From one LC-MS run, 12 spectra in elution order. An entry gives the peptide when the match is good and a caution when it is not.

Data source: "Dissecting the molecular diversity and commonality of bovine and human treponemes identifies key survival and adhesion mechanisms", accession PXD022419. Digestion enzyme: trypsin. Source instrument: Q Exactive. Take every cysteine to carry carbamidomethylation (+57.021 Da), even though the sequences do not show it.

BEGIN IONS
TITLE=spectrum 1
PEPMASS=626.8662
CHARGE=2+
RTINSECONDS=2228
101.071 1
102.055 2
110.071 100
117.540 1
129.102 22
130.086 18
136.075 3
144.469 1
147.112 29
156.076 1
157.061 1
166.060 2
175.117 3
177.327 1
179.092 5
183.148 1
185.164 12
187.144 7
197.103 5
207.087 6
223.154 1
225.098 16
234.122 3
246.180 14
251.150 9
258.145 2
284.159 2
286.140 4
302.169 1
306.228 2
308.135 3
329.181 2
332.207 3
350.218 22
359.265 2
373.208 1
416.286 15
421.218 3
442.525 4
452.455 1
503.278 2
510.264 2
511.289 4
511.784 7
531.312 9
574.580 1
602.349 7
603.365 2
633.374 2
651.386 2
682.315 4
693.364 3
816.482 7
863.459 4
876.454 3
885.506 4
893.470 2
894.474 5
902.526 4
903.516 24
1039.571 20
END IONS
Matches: {"VLHSTIAN[+0.9840]GLVK": "99%"}
PTMs: deamidation on N8
Mass error: -0.7 ppm
Cleavages seen: 8 of 11
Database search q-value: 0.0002
Source protein: Aldehyde oxidase/xanthine dehydrogenase a/b hammerhead domain-containing protein (HMPREF9195_01260, A0AA87TGM8)
Observed mass: 1251.718 Da
Fragment ions:
110.071 → imm H
129.102 → y1-H2O
130.086 → y1-NH3
147.112 → y1
185.164 → a2
197.103 → int(HS-CO)
207.087 → int(HS-H2O)
223.154 → int(LH-CO)
225.098 → int(HS)
246.180 → y2
251.150 → int(LH)
284.159 → int(STI-H2O)
286.140 → int(N[+0.9840]GL)
302.169 → int(STI)
332.207 → b3-H2O
350.218 → b3
359.265 → y3
373.208 → int(STIA)
416.286 → y4
511.784 → y10-H2O++
531.312 → y5
602.349 → y6
633.374 → b6-H2O
651.386 → b6
816.482 → y8
876.454 → b9-H2O
885.506 → y9-H2O
894.474 → b9
903.516 → y9

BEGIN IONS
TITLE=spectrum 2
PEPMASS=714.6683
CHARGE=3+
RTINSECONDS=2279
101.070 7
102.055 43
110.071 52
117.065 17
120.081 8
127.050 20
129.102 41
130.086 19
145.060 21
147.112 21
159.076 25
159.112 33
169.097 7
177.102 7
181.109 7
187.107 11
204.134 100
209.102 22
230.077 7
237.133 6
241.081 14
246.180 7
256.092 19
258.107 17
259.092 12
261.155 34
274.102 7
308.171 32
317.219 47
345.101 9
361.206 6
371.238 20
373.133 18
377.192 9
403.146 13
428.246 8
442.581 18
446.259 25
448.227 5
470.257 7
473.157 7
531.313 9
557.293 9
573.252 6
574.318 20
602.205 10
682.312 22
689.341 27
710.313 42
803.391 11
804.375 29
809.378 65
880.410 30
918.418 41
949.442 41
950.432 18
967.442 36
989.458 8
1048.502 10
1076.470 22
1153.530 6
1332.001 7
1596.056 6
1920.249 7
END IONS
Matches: {"GSEEVAHVASVSANN[+0.9840]DQEIGK": "75%", "GSEEVAHVASVSAN[+0.9840]NDQEIGK": "25%"}
Localization is not certain.
Source protein: Chaperonin GroEL (groEL, A0AA87TFM2)
Observed mass: 2140.983 Da
Fragment ions (first sequence):
101.070 → imm Q
102.055 → imm E
110.071 → imm H
117.065 → a2
127.050 → b2-H2O
129.102 → y1-H2O
130.086 → y1-NH3
145.060 → b2
147.112 → y1
159.076 → int(AS)
159.112 → y3++
181.109 → int(AH-CO)
187.107 → y2-NH3
204.134 → y2
209.102 → int(AH)
230.077 → int(NN[+0.9840])
237.133 → int(HV)
241.081 → int(EE-H2O)
256.092 → b3-H2O
258.107 → int(QE)
259.092 → int(EE)
274.102 → b3
308.171 → int(VAH)
317.219 → y3
345.101 → int(NN[+0.9840]D)
373.133 → int(DQE)
403.146 → b4
428.246 → y4-H2O
446.259 → y4
557.293 → y5-NH3
573.252 → b6
574.318 → y5
682.312 → a7
689.341 → y6
710.313 → b7
804.375 → y7
809.378 → b8
880.410 → b9
918.418 → y8
949.442 → b10-H2O
967.442 → b10
989.458 → y9
1048.502 → b11-H2O
1076.470 → y10
1153.530 → b12

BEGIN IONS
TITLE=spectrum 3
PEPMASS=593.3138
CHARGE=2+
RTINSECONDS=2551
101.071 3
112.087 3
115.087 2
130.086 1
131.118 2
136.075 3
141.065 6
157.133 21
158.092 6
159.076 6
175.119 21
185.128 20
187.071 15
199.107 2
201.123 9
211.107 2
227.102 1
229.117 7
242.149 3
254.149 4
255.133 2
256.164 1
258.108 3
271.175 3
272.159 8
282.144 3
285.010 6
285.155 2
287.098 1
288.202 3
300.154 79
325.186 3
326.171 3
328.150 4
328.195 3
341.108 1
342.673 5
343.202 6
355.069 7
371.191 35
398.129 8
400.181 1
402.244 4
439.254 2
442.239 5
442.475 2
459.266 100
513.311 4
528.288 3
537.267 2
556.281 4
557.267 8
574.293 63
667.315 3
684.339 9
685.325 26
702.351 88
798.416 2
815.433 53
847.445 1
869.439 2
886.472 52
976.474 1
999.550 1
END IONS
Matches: {"ADIAIQN[+0.9840]GGGLR": "99%"}
PTMs: deamidation on N7
Mass error: -1.6 ppm
Cleavages seen: 9 of 11
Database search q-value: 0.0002
Observed mass: 1184.613 Da
Fragment ions:
101.071 → imm Q
112.087 → imm R-NH3
157.133 → int(IA-CO)
158.092 → y1-NH3
159.076 → a2
175.119 → y1
185.128 → int(IA)
187.071 → b2
201.123 → int(DI-CO)
229.117 → int(DI)
242.149 → int(IQ)
271.175 → y2-NH3
272.159 → a3
282.144 → b3-H2O
285.155 → int(GGGL)
287.098 → int(N[+0.9840]GGG)
288.202 → y2
300.154 → b3
328.195 → y3-NH3
371.191 → b4
402.244 → y4
442.239 → y5-NH3
459.266 → y5
557.267 → y6-NH3
574.293 → y6
685.325 → y7-NH3
702.351 → y7
815.433 → y8
869.439 → y9-NH3
886.472 → y9
999.550 → y10

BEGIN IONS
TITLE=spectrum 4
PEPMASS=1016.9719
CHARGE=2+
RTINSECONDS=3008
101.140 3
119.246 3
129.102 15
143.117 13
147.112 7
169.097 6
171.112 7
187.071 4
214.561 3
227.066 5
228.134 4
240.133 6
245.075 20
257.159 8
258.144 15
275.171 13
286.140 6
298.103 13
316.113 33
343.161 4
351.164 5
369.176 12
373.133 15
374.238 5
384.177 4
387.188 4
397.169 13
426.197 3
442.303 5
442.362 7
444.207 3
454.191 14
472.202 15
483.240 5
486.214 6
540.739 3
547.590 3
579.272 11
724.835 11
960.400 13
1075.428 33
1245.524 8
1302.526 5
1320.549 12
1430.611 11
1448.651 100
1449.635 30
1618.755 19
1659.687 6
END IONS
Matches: {"EDAVGIPAENPNLSDDVQK and a sodium ion in place of a proton (+21.982 Da), position not fixed by the fragments": "40%"}
Observed mass: 2031.929 Da
Fragment ions:
129.102 → y1-H2O
143.117 → int(AV-CO)
147.112 → y1
169.097 → int(PA)
171.112 → int(AV)
187.071 → int(DA)
227.066 → b2-H2O
228.134 → int(NL)
245.075 → b2
257.159 → y2-H2O
258.144 → y2-NH3
275.171 → y2
286.140 → int(DAV)
298.103 → b3-H2O
316.113 → b3
343.161 → int(DVQ)
374.238 → y3
397.169 → b4-H2O
444.207 → a5
454.191 → b5-H2O
472.202 → b5
724.835 → y13++
1448.651 → y13
1618.755 → y15
1659.687 → b16

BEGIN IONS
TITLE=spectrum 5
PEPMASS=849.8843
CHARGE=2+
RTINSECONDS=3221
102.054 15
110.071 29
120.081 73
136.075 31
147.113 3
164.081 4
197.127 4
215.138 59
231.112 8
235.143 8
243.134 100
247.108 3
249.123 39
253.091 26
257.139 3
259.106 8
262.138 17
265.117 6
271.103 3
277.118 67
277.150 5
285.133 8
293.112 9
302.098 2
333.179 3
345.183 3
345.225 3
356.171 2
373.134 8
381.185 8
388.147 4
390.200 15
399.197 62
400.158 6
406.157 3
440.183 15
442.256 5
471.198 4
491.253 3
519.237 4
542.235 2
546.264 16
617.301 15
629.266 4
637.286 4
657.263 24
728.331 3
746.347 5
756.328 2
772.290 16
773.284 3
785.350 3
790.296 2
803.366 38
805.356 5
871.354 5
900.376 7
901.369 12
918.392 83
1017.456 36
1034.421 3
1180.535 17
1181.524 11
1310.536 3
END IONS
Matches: {"LEFEYVN[+0.9840]GEAFHDK": "99%"}
PTMs: deamidation on N7
Mass error: -1.9 ppm
Cleavages seen: 12 of 13
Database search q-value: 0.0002
Source protein: Multiple sugar transport system substrate-binding protein (HMPREF9195_01391, A0AA87NRL8)
Observed mass: 1697.754 Da
Fragment ions:
102.054 → imm E
110.071 → imm H
120.081 → imm F
136.075 → imm Y
147.113 → y1
215.138 → a2
243.134 → b2
249.123 → int(EF-CO)
253.091 → int(HD)
257.139 → int(FH-CO)
259.106 → int(EF-H2O)
262.138 → y2
265.117 → int(EY-CO)
277.118 → int(EF)
285.133 → int(FH)
293.112 → int(EY)
302.098 → int(N[+0.9840]GE)
356.171 → int(AFH)
373.134 → int(N[+0.9840]GEA)
381.185 → y3-H2O
388.147 → int(EFE-H2O)
390.200 → b3
399.197 → y3
400.158 → int(FHD)
406.157 → int(EFE)
440.183 → int(FEY)
471.198 → int(AFHD)
519.237 → b4
546.264 → y4
617.301 → y5
728.331 → y6-H2O
746.347 → y6
785.350 → y7-H2O
803.366 → y7
900.376 → y8-H2O
901.369 → y8-NH3
918.392 → y8
1017.456 → y9
1180.535 → y10

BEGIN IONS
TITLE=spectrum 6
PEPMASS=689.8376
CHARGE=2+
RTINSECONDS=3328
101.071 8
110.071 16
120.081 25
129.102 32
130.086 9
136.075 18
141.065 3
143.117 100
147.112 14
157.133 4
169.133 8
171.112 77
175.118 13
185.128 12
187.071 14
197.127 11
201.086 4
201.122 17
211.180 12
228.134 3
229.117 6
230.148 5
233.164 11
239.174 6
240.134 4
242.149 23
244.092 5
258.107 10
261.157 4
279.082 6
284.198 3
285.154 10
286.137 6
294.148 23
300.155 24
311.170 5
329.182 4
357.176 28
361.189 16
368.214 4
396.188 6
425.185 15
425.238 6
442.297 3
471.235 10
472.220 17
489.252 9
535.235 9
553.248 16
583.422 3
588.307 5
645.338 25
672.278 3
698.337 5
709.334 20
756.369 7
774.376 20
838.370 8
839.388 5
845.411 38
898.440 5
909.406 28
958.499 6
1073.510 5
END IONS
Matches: {"GLADLAEGVQMM[+15.9949]K": "90%", "GLADLAEGVQM[+15.9949]MK": "5%"}
Localization is not certain.
PTMs: oxidation on M12
Mass error: -1.9 ppm
Cleavages seen: 10 of 12
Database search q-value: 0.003
Source protein: Fructose-bisphosphate aldolase class 1 (fda, A0AA87NQC8)
Observed mass: 1377.661 Da
Fragment ions (first sequence):
101.071 → imm Q
129.102 → y1-H2O
130.086 → y1-NH3
143.117 → a2
147.112 → y1
157.133 → int(LA-CO)
171.112 → b2
185.128 → int(LA)
187.071 → int(AD)
201.086 → int(AE)
201.122 → int(DL-CO)
228.134 → int(VQ)
229.117 → int(DL)
230.148 → y2-CH4SO
242.149 → b3
258.107 → int(AEG)
279.082 → int(MM[+15.9949])
285.154 → int(GVQ)
286.137 → int(EGV)
294.148 → y2
300.155 → int(LAD)
329.182 → a4
357.176 → b4
361.189 → y3-CH4SO
425.185 → y3
535.235 → y4-H2O
553.248 → y4
645.338 → y6-CH4SO
709.334 → y6
774.376 → y7-CH4SO
838.370 → y7
845.411 → y8-CH4SO
909.406 → y8
958.499 → y9-CH4SO

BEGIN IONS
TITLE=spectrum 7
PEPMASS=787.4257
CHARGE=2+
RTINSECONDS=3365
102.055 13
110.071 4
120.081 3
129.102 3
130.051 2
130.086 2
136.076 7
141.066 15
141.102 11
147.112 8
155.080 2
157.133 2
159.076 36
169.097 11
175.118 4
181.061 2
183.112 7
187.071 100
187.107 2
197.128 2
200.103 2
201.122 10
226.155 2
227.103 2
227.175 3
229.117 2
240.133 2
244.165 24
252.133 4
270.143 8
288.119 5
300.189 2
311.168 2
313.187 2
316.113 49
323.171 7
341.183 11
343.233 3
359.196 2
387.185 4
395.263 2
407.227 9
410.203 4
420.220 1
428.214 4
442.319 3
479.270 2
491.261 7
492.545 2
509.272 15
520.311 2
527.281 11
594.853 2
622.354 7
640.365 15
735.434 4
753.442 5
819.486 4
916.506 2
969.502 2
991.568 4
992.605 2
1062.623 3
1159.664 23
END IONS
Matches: {"GEEVPATASVILYPK": "99%"}
PTMs: none
Mass error: -2.0 ppm
Cleavages seen: 8 of 14
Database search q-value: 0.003
Source protein: Flagellar M-ring protein FliF (HMPREF9195_02248, A0AA87TE27)
Observed mass: 1572.837 Da
Fragment ions:
102.055 → imm E
129.102 → y1-H2O
130.086 → y1-NH3
136.076 → imm Y
141.102 → int(PA-CO)
147.112 → y1
159.076 → a2
169.097 → int(PA)
187.071 → b2
187.107 → int(SV)
197.128 → int(VP)
201.122 → int(EV-CO)
226.155 → y2-H2O
227.175 → int(IL)
229.117 → int(EV)
244.165 → y2
252.133 → int(PAT-H2O)
270.143 → int(PAT)
288.119 → a3
300.189 → int(SVI)
316.113 → b3
341.183 → int(PATA)
407.227 → y3
428.214 → int(PATAS)
520.311 → y4
527.281 → int(PATASV)
1062.623 → y10
1159.664 → y11

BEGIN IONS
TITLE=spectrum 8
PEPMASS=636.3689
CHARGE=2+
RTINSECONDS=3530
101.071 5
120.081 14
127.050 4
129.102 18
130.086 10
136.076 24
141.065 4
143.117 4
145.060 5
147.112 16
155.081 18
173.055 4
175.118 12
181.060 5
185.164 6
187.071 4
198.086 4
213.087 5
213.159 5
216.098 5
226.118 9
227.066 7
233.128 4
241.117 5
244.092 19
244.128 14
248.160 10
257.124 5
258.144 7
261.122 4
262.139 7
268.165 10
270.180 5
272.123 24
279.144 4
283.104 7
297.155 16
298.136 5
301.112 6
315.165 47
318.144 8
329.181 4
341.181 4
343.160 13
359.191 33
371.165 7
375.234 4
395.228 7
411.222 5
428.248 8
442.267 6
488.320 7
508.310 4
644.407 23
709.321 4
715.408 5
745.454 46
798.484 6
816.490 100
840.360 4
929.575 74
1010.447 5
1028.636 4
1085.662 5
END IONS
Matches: {"AN[+0.9840]GVIATGVLLSR": "95%"}
PTMs: deamidation on N2
Mass error: -1.0 ppm
Cleavages seen: 9 of 12
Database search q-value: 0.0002
Source protein: Sodium/glutamate symporter (HMPREF9195_01353, A0AA87NSY3)
Observed mass: 1270.723 Da
Fragment ions:
145.060 → int(N[+0.9840]G-CO)
173.055 → int(N[+0.9840]G)
175.118 → y1
185.164 → int(VI-CO)
187.071 → b2
213.159 → int(VI)
216.098 → a3
227.066 → b3-NH3
244.092 → b3
258.144 → int(TGV)
270.180 → int(GVI)
272.123 → int(N[+0.9840]GV)
315.165 → a4
329.181 → int(ATGV)
343.160 → b4
375.234 → y3
488.320 → y4
644.407 → y6
745.454 → y7
798.484 → y8-H2O
816.490 → y8
929.575 → y9
1028.636 → y10
1085.662 → y11

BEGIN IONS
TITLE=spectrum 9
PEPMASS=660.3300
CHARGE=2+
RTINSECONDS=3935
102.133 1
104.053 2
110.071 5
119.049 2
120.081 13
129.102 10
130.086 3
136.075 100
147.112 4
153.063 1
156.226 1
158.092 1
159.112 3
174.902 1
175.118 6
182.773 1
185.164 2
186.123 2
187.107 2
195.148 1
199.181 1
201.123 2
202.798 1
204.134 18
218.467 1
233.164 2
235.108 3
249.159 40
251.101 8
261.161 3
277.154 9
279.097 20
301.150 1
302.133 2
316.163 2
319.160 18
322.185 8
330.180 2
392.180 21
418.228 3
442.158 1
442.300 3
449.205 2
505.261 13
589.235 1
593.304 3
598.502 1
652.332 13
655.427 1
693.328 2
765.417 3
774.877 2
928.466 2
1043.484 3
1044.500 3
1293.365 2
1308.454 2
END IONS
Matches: {"LYDYLFSVDGK": "99%"}
PTMs: none
Mass error: +0.7 ppm
Cleavages seen: 9 of 10
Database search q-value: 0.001
Source protein: Ferritin (HMPREF9195_01445, A0AA87NSR1)
Observed mass: 1318.645 Da
Fragment ions:
120.081 → imm F
129.102 → y1-H2O
130.086 → y1-NH3
136.075 → imm Y
147.112 → y1
186.123 → y2-H2O
187.107 → y2-NH3
204.134 → y2
233.164 → int(LF-CO)
235.108 → int(FS)
249.159 → a2
251.101 → int(YD-CO)
261.161 → int(LF)
277.154 → b2
279.097 → int(YD)
301.150 → y3-H2O
302.133 → y3-NH3
319.160 → y3
392.180 → b3
418.228 → y4
442.158 → int(YDY)
505.261 → y5
652.332 → y6
765.417 → y7
928.466 → y8

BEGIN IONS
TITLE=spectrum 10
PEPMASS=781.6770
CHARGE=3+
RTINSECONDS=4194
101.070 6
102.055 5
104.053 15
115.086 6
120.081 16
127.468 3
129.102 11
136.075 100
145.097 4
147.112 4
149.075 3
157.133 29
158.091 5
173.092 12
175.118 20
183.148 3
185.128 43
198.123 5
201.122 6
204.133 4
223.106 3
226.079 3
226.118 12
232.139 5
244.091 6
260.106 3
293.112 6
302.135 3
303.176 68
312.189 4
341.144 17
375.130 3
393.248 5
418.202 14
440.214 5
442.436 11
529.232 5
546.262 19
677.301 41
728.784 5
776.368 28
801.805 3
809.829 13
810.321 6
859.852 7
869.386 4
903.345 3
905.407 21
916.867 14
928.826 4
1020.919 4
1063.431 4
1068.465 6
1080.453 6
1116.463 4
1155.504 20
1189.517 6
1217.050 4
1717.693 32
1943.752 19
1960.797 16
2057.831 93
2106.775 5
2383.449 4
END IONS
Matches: {"LATPQDVYYDSYEVMQDAGR and a sodium ion in place of a proton (+21.982 Da), position not fixed by the fragments": "90%"}
Source protein: 2',3'-cyclic-nucleotide 2'-phosphodiesterase/3'-nucleotidase (HMPREF9195_00555, A0AA87TFS9)
Observed mass: 2342.009 Da
Fragment ions:
101.070 → imm Q
102.055 → imm E
104.053 → imm M
136.075 → imm Y
145.097 → int(AT-CO)
157.133 → a2
158.091 → y1-NH3
173.092 → int(AT)
175.118 → y1
185.128 → b2
198.123 → int(PQ-CO)
226.118 → int(PQ)
232.139 → y2
244.091 → int(QD)
260.106 → int(MQ)
293.112 → int(YE)
303.176 → y3
341.144 → int(PQD)
375.130 → int(MQD)
418.202 → y4
440.214 → int(PQDV)
529.232 → y5-NH3
546.262 → y5
677.301 → y6
776.368 → y7
809.829 → y13++
905.407 → y8
916.867 → y15++
1020.919 → y17-NH3++
1068.465 → y9
1155.504 → y10
1717.693 → y14
1943.752 → y16-NH3
1960.797 → y16
2057.831 → y17

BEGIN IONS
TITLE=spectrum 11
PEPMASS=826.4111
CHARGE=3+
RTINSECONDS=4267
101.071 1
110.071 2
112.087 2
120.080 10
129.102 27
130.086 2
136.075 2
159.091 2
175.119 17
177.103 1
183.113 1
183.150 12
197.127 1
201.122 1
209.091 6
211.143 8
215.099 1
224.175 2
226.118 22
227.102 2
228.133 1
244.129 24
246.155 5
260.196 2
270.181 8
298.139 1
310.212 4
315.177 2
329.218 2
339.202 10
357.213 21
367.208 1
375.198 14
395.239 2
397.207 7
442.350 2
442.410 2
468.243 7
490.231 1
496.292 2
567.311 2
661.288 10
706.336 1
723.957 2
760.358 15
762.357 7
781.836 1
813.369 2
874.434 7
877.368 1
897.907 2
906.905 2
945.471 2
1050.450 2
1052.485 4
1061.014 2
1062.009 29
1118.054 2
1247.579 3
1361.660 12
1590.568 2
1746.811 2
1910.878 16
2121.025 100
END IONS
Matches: {"DKIPIVWLQDTTGIDVGNDAER and a sodium ion in place of a proton (+21.982 Da), position not fixed by the fragments": "40%"}
Observed mass: 2476.211 Da
Fragment ions:
101.071 → imm Q
112.087 → imm R-NH3
159.091 → imm W
175.119 → y1
183.150 → int(IP-CO)
211.143 → int(IP)
226.118 → b2-H2O
227.102 → b2-NH3
244.129 → b2
310.212 → int(PIV)
329.218 → a3
339.202 → b3-H2O
357.213 → b3
375.198 → y3
496.292 → int(PIVW)
661.288 → y6
760.358 → y7
813.369 → y15++
1061.014 → y19++
1247.579 → y12
1910.878 → y17
2121.025 → y19

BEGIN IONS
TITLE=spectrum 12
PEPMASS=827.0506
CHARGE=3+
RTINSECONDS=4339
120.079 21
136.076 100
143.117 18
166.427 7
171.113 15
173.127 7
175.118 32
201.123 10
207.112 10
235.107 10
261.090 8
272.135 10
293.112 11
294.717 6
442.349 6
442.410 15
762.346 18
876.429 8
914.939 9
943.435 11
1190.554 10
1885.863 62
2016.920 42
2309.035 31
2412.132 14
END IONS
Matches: {"VAYEMGGVMEQVSLSNMASAINR plus a sodium ion in place of a proton (+21.982 Da), site not determined": "40%"}
Observed mass: 2478.130 Da
Fragment ions:
136.076 → imm Y
143.117 → a2
171.113 → b2
173.127 → int(SL-CO)
175.118 → y1
201.123 → int(SL)
207.112 → int(AY-CO)
235.107 → int(AY)
261.090 → int(EM)
272.135 → y2-NH3
293.112 → int(YE)
876.429 → y8
914.939 → y17++
943.435 → y18++
1190.554 → y22++
1885.863 → y18
2016.920 → y19
2309.035 → y21